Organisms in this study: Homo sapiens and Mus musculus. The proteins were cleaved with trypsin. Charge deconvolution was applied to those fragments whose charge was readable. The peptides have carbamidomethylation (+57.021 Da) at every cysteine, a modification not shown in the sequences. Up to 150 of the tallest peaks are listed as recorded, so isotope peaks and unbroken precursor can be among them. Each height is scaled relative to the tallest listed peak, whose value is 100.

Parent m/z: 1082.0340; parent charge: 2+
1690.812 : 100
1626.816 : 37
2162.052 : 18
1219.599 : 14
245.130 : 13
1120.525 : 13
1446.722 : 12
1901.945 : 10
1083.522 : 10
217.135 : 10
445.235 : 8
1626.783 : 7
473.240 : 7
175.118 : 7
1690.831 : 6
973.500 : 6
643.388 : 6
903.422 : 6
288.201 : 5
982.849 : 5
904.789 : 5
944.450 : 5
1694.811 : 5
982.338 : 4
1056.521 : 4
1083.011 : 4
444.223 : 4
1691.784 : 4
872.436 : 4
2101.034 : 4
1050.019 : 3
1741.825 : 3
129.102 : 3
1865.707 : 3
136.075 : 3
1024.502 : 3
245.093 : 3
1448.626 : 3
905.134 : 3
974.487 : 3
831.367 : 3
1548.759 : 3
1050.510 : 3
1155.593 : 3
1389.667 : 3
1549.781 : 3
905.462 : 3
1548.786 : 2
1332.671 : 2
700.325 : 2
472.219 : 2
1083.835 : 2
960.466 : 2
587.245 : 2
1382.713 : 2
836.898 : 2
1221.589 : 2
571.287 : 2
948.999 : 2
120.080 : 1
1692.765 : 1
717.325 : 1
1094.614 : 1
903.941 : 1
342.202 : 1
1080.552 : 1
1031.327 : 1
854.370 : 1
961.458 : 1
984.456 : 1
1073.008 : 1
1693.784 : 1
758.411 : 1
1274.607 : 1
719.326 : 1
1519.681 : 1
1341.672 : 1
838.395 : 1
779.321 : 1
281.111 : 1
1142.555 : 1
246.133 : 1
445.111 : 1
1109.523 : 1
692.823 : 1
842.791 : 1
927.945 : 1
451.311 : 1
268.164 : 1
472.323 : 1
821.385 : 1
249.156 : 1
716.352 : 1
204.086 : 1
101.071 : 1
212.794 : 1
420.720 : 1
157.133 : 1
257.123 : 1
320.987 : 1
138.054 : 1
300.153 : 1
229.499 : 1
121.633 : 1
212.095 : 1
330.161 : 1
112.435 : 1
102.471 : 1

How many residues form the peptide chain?
20 amino acid residues.

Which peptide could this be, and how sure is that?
{"MLLDPM(+15.99)GGIVM(+15.99)TNDGNAILR": "99%"}

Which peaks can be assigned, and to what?
175.118 = y_1, 217.135 = a_2, 245.130 = b_2, 246.133 = b_2 M+1, 288.201 = y_2, 342.202 = internal LLD, 472.219 = internal PM(+15.99)GGI, 472.323 = y_4, 473.240 = b_4, 571.287 = internal PM(+15.99)GGIV, 643.388 = y_6, 717.325 = b_6, 758.411 = y_7, 831.367 = b_8, 836.898 = y_16-H2O++, 903.422 = y_17++, 944.450 = b_9, 973.500 = y_9, 1120.525 = y_10, 1219.599 = y_11, 1332.671 = y_12, 1446.722 = y_14, 1626.816 = y_16-CH4SO, 1690.812 = y_16

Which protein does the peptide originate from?
T-complex protein 1 subunit gamma (CCT3, P49368, Homo sapiens), residues 49 to 68; number of other genes with the same peptide: 1.

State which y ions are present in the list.
y1, y2, y4, y6, y7, y9, y10, y11, y12, y14, y16 and y17.

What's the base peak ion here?
Identity of m/z 1690.812: y_16 - the last 16 residues (PMGGIVMTNDGNAILR), charge 1+.

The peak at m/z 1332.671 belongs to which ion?
m/z 1332.671 = y_12; the last 12 residues (IVMTNDGNAILR), charge 1+.